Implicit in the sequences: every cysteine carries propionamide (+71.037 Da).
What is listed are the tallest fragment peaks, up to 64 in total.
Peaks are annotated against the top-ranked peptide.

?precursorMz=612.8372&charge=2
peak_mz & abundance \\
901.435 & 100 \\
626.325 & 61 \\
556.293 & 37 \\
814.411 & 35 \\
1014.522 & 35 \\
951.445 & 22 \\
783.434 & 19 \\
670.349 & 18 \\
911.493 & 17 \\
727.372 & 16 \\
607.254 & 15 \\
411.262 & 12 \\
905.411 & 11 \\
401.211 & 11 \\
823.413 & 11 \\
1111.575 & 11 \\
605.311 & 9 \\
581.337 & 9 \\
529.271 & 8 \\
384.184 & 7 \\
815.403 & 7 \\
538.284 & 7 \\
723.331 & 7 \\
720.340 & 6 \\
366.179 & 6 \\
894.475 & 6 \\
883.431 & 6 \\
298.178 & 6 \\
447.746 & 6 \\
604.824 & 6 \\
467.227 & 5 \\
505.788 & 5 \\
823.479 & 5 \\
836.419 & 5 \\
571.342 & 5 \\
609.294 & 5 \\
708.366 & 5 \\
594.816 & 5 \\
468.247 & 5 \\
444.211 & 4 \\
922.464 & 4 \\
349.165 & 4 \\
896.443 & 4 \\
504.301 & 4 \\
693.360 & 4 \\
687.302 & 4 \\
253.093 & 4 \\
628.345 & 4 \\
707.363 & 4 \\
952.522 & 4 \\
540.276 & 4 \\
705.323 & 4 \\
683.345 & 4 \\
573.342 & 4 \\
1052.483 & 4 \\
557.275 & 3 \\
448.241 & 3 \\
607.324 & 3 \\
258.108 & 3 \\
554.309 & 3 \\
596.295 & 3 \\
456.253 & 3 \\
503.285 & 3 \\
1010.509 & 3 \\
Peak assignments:
401.211,y3 +PER
529.271,y4 +Q
626.325,y5 +P
727.372,y6 +T
814.411,y7 +S
901.435,y8 +S
1014.522,y9 +I
1111.575,y10 +P
556.293,y10^2
411.262,b4
384.184,y3-NH3
609.294,y5-NH3
883.431,y8-H2O
581.337,b6-H2O
298.178,internal PIS
ID: LPISSTPQPER
How sure: 99%
PTMs: none | Bonds covered: 8 of 10 | Protein: Protein spire homolog 1 (SPIRE1, Q08AE8) | Position in protein: 504-514 | Neutral mass: 1223.660 Da | Peptide ends: one end was not made by the enzyme | Order not fixed by the main ion series: P9-R11

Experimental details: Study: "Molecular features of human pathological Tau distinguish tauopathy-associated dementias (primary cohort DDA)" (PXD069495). The sample was prepared from Homo sapiens. Conditions of this sample: material: cerebral cortex; clinical group: chronic traumatic encephalopathy; extract: sarkosyl-insoluble fraction. Digest: trypsin. The instrument was timsTOF Pro.